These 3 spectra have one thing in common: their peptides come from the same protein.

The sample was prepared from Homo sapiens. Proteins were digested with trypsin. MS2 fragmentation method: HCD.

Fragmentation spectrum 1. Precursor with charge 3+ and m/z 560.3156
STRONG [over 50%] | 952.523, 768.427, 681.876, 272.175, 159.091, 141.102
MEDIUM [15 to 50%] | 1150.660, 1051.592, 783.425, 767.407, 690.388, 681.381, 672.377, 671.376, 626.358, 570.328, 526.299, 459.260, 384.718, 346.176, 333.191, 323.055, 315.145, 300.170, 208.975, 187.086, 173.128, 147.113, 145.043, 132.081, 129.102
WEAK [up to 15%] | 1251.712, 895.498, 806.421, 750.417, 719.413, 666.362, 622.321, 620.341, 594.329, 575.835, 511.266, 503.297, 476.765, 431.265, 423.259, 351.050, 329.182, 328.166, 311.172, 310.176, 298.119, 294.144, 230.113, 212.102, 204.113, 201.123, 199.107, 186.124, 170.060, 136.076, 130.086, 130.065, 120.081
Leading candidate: LWQTVVGKTYGLWK
Conf.: 99%
Peak assignments: y(1) = 147.113 | y(2) = 333.191 | y(4) = 503.297 | y(5) = 666.362 | y(6) = 767.407 | y(7) = 895.498 | y(8) = 952.523 | y(8)++ = 476.765 | y(9) = 1051.592 | y(9)++ = 526.299 | y(10) = 1150.660 | y(10)++ = 575.835 | y(11) = 1251.712 | y(11)++ = 626.358 | y(12)++ = 690.388 | y(13)++ = 783.425 | b(2) = 300.170 | y(1)-H2O = 129.102 | y(1)-NH3 = 130.086 | y(12)-H2O++ = 681.381 | y(12)-NH3++ = 681.876 | b(4)-H2O = 511.266 | a(2) = 272.175 | int(TV-CO) = 173.128 | int(GK) = 186.124 | int(TV) = 201.123 | int(QT-H2O) = 212.102 | int(QT) = 230.113 | int(QTV-H2O) = 311.172 | int(WQ) = 315.145 | int(QTV) = 329.182 | immonium Y = 136.076 | immonium W = 159.091

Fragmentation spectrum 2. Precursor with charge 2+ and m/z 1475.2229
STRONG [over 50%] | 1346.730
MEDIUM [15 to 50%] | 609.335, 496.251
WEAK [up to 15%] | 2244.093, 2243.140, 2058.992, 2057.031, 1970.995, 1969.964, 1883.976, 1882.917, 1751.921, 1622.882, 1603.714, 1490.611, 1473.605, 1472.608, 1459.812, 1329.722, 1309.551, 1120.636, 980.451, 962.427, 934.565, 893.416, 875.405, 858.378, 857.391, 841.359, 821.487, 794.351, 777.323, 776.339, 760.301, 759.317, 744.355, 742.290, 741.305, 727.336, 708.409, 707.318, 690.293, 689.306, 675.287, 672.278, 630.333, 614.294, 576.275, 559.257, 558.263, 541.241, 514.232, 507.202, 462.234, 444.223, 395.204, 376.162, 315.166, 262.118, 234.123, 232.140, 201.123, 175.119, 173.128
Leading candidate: SLNFNMSVSSMEYIPEGEILVITYGR
Conf.: 99%
Peak assignments: y(1) = 175.119 | y(2) = 232.140 | y(3) = 395.204 | y(4) = 496.251 | y(5) = 609.335 | y(6) = 708.409 | y(7) = 821.487 | y(8) = 934.565 | y(10) = 1120.636 | y(12) = 1346.730 | y(13) = 1459.812 | y(14) = 1622.882 | y(15) = 1751.921 | y(18) = 2057.031 | y(20) = 2243.140 | b(2) = 201.123 | b(3) = 315.166 | b(4) = 462.234 | b(5) = 576.275 | b(6) = 707.318 | b(7) = 794.351 | b(8) = 893.416 | b(9) = 980.451 | b(14) = 1603.714 | b(4)-H2O = 444.223 | b(5)-H2O = 558.263 | b(5)-NH3 = 559.257 | b(6)-H2O = 689.306 | b(6)-NH3 = 690.293 | b(7)-H2O = 776.339 | b(7)-NH3 = 777.323 | b(8)-H2O = 875.405 | b(12)-H2O = 1309.551 | b(13)-H2O = 1472.608 | b(13)-NH3 = 1473.605 | a(2) = 173.128 | int(NF-CO) = 234.123 | int(NF) = 262.118 | int(NFN) = 376.162 | int(NFNM) = 507.202

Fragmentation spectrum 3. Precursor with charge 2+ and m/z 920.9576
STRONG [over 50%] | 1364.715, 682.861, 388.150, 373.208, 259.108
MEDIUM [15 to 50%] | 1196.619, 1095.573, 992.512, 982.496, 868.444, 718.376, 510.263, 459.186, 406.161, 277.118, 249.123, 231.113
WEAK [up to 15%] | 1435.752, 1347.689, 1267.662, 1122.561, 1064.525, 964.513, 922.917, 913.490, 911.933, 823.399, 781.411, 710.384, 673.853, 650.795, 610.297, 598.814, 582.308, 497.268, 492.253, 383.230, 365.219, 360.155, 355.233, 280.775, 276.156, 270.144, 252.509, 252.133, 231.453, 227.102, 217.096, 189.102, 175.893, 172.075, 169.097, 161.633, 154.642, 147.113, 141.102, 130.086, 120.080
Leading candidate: [+42.0106]-SFEAPATINSASLHPEK
Conf.: 99%
Peak assignments: y(1) = 147.113 | y(2) = 276.156 | y(3) = 373.208 | y(4) = 510.263 | y(6) = 710.384 | y(7) = 781.411 | y(8) = 868.444 | y(9) = 982.496 | y(10) = 1095.573 | y(11) = 1196.619 | y(11)++ = 598.814 | y(12) = 1267.662 | y(13) = 1364.715 | y(13)++ = 682.861 | y(14) = 1435.752 | y(14)++ = 718.376 | b(2) = 277.118 | b(3) = 406.161 | y(1)-NH3 = 130.086 | y(4)-H2O = 492.253 | y(13)-NH3 = 1347.689 | y(13)-H2O++ = 673.853 | b(2)-H2O = 259.108 | b(3)-H2O = 388.150 | b(4)-H2O = 459.186 | a(2) = 249.123 | int(AP-CO) = 141.102 | int(AP) = 169.097 | int(PE) = 227.102 | int(PAT-H2O) = 252.133 | int(PAT) = 270.144 | int(PATI) = 383.230 | int(PATIN) = 497.268 | immonium F = 120.080

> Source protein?
Serine-threonine kinase receptor-associated protein (STRAP, Q9Y3F4).

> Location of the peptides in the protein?
SLNFNMSVSSMEYIPEGEILVITYGR (179-204), SFEAPATINSASLHPEK (219-235), LWQTVVGKTYGLWK (291-304).

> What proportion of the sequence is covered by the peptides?
Coverage = 57/350 residues = 16%.